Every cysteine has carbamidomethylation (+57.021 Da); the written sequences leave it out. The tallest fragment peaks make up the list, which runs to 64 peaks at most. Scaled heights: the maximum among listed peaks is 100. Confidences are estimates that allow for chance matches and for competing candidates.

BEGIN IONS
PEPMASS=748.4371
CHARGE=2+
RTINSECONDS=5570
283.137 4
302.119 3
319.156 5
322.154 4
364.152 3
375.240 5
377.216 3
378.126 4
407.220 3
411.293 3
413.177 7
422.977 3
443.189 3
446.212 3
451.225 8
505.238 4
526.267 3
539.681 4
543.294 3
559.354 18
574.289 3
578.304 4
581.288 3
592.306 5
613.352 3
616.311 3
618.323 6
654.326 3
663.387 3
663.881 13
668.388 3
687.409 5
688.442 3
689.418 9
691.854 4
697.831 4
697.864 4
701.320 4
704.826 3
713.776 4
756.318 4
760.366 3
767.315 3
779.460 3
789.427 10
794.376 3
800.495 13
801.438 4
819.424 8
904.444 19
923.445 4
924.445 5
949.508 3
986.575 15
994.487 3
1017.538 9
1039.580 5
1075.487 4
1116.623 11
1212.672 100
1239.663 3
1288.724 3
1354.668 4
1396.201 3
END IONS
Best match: GLIPEWLQGTLIR
Certainty: 80%
Next best: GLIPEWLQGTLLR [20%]
These differ only by I and L, which have the same mass.
Fragment ions (best match):
* 559.354 = y5
* 687.409 = y6
* 800.495 = y7
* 986.575 = y8
* 1212.672 = y10
* 663.387 = y11^2
* 413.177 = int PEW
* 526.267 = int IPEW
* 654.326 = int PEWLQ

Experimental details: Protease: trypsin. Instrument for these spectra: timsTOF Pro.